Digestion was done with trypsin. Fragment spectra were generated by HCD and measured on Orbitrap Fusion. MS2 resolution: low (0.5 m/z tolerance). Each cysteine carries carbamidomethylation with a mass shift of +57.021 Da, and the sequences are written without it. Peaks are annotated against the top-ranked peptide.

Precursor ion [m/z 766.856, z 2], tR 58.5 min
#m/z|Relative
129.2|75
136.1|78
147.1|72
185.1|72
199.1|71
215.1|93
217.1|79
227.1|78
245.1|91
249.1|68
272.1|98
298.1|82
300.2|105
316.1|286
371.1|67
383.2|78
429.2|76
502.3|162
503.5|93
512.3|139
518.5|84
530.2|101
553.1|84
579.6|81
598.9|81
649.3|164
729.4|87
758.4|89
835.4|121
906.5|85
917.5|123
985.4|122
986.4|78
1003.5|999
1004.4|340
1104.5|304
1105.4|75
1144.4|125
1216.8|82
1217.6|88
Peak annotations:
| m/z | ion |
|---|---|
| 129.2 | y1-H2O |
| 147.1 | y1 |
| 217.1 | a2 |
| 227.1 | b2-H2O |
| 245.1 | b2 |
| 298.1 | b3-H2O |
| 316.1 | b3 |
| 429.2 | b4 |
| 502.3 | y9++ or a5 |
| 512.3 | b5-H2O |
| 530.2 | b5 |
| 553.1 | y10++ |
| 649.3 | y6 |
| 835.4 | y7 |
| 906.5 | y8 |
| 985.4 | y9-H2O |
| 1003.5 | y9 |
| 1004.4 | y9 iso1 |
| 1104.5 | y10 |
| 1105.4 | y10 iso1 |
| 1217.6 | y11 |
Ranking:
- EDALTPAWMQDAGK	99%
Mods: none
Calculated mass: 1531.6977 Da
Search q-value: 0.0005
Order not shown by the fragments: E1-D2, M9-G13